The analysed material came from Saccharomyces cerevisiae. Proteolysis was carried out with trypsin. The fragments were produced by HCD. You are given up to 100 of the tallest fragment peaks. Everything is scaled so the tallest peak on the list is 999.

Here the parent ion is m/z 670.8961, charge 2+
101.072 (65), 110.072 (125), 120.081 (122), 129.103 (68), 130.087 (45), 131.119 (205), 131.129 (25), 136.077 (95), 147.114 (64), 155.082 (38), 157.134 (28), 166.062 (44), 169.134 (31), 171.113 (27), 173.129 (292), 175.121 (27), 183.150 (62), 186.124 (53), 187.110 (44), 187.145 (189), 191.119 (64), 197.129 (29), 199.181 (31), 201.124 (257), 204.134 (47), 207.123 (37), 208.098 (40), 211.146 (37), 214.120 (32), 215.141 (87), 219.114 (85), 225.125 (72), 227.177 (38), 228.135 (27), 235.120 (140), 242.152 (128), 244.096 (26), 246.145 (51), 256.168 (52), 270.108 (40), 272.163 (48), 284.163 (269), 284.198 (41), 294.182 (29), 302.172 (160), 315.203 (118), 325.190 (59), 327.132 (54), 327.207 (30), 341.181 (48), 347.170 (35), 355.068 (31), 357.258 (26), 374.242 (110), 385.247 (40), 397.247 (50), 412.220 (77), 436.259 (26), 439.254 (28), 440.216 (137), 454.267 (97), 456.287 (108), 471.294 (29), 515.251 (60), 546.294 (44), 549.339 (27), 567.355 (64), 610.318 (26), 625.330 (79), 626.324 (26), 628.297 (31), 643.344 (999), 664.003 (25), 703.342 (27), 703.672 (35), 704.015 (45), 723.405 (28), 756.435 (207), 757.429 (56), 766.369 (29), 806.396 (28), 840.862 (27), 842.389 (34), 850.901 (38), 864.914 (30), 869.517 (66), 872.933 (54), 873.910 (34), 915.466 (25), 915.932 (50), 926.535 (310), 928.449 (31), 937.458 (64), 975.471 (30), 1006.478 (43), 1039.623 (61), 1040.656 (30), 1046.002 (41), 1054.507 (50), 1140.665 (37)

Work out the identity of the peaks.
147.11	y1
204.13	y2
374.24	y4
546.29	y6
643.34	y7
756.44	y8
869.52	y9
926.54	y10
1039.62	y11
1140.67	y12
201.12	b2
302.17	b3
129.10	y1-H2O
130.09	y1-NH3
186.12	y2-H2O
187.11	y2-NH3
625.33	y7-H2O
626.32	y7-NH3
284.16	b3-H2O
397.25	b4-H2O
454.27	b5-H2O
567.36	b6-H2O
173.13	a2
155.08	internal PG
171.11	internal IG
183.15	internal IP-CO
187.15	internal LT-CO
197.13	internal LT-H2O
199.18	internal LI-CO
211.15	internal IP
215.14	internal LT
227.18	internal LI
228.14	internal GIG
270.11	internal PGD
272.16	internal TIG
284.20	internal IGL
327.13	internal PGDG
385.25	internal LTIG
440.22	internal PGDGI

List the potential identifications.
SLTIGLIPGDGIGK (99%)

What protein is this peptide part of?
Homoisocitrate dehydrogenase, mitochondrial (LYS12, P40495), residues 23 to 36.

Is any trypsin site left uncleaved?
The peptide contains none.

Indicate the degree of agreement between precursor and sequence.
Theoretical m/z 670.8928; mass error +4.9 ppm.